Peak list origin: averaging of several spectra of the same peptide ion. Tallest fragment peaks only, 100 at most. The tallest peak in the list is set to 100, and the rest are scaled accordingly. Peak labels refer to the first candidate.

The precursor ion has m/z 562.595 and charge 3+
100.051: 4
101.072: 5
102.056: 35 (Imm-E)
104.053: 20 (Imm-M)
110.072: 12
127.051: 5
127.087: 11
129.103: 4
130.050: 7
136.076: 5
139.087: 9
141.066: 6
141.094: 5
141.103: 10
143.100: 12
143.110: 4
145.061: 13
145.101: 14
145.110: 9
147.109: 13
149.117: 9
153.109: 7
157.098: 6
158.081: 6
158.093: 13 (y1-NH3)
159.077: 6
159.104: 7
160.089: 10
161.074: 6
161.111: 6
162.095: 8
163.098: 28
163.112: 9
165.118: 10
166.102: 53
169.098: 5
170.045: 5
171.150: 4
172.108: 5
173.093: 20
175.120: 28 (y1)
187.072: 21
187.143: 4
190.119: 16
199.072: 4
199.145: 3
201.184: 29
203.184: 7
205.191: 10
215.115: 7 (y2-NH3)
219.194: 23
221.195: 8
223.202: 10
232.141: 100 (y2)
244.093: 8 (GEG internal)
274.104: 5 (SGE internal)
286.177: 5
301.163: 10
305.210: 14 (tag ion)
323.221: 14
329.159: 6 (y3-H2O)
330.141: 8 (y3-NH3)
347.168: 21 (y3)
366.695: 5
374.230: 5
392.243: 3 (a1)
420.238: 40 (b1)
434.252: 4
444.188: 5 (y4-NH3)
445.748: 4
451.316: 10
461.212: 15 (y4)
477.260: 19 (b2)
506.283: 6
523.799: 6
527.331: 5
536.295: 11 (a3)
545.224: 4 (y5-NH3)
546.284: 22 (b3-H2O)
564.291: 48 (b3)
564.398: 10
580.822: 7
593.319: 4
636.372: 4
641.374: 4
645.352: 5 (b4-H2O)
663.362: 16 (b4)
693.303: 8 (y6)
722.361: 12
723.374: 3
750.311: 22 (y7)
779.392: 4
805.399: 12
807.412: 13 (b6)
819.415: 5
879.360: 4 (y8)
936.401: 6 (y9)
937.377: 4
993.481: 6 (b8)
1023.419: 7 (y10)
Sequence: (+304.21)-N(+0.98)GSVSGEGMTNN(+0.98)GR (confident)
Monoisotopic mass: 1684.7629 Da
Share of listed intensity explained: 45%
Bonds covered: 12 of 13
Stretches of unproven order: M9-T10

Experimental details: The sample material stems from Escherichia coli. Fragmentation method: HCD.